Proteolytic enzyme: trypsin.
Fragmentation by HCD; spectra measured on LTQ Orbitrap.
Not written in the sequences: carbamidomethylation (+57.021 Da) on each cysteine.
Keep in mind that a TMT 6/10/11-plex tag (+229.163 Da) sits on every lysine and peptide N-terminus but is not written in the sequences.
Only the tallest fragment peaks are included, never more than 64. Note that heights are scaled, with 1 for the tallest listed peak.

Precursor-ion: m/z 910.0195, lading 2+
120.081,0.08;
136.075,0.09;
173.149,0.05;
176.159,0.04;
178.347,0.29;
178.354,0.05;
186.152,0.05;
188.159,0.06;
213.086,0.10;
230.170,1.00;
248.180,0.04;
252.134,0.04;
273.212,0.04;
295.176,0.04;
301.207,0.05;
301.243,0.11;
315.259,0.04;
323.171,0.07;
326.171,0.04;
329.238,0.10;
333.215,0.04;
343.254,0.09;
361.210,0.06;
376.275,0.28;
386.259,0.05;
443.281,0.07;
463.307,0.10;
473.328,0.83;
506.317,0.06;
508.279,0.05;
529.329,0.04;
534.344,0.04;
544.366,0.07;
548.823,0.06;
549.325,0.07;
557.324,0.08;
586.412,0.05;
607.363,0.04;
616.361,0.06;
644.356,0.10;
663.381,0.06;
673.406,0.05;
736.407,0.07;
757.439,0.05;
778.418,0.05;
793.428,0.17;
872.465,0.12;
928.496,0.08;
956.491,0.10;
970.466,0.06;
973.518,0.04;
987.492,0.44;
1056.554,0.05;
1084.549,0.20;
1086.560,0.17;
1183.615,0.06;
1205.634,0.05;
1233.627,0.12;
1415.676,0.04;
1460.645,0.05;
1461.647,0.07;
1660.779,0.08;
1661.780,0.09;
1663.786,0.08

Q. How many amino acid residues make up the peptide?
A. The peptide is 12 residues long.

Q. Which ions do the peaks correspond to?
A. 376.275 y1; 473.328 y2; 586.412 y3; 329.238 b1; 443.281 b2; 557.324 b3; 644.356 b4; 757.439 b5; 872.465 b6; 987.492 b7; 1086.560 b8; 1233.627 b9; 970.466 b7-NH3; 301.243 a1; 529.329 a3; 616.361 a4; 1205.634 a9; 120.081 imm. F; 230.170 whole tag

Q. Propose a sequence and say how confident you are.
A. VNNSIDDVFLPK
P(correct): 99%
Alternative assignments: nothing close

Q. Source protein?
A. Isoform 2 of Protein FAM193A (FAM193A, P78312-2, Homo sapiens), residues 1162 to 1173 (other genes whose proteins hold it: 2).